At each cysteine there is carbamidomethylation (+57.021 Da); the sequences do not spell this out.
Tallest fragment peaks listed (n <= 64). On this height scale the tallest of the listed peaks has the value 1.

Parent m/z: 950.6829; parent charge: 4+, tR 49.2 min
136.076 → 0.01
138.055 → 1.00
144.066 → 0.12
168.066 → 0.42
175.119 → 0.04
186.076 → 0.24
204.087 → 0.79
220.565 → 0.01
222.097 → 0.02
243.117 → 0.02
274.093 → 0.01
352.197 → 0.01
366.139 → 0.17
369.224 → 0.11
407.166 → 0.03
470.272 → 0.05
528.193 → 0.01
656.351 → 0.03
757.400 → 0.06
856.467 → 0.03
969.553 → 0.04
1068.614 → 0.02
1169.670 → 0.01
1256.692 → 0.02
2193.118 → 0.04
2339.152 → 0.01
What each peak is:
175.119 y1
369.224 y3
470.272 y4
656.351 y5
757.400 y6
856.467 y7
969.553 y8
1068.614 y9
1169.670 y10
1256.692 y11
352.197 y3-NH3
138.055 ox HexNAc fragment
144.066 ox HexNAc fragment
168.066 ox HexNAc-2H2O
186.076 ox HexNAc-H2O
204.087 ox HexNAc
366.139 ox HexHexNAc
528.193 ox Hex2HexNAc
2193.118 Y1
2339.152 Y1+Fuc
Candidates:
#1 FIN[+1809.6661]ETESTVIVTWTPPR 90%
Elemental formula: C161H255N27O77
Calculated monoisotopic mass: 3798.6868 Da
Error: +4.1 ppm
Source protein: Fibronectin (FN1, Q28377)
Species: Equus caballus
Measured neutral mass: 3798.702 Da

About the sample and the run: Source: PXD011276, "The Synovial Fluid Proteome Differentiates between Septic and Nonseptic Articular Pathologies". This one is from Equus caballus. Experimental condition: material: synovial fluid; health: healthy; collection: post mortem, abattoir; extract: ProteoMiner low-abundance protein enrichment, on-bead tryptic digest. Digestion: trypsin. Acquired on Q Exactive.